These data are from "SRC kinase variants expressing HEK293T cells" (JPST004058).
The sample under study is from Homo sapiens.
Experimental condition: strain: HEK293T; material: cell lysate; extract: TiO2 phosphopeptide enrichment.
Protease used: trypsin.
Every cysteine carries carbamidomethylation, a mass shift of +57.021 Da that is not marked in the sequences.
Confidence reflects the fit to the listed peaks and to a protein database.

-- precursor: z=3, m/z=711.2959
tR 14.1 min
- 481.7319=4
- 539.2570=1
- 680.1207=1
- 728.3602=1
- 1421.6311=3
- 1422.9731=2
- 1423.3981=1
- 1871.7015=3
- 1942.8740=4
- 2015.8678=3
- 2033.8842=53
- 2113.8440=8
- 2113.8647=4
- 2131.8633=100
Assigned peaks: 2131.8633 is prec | 481.7319 is y(8)^2+ | 1871.7015 is b(15) | 728.3602 is b(6)
Best match: EVLRDDCS[+79.9663]DGETREENK (55%); something else (45%)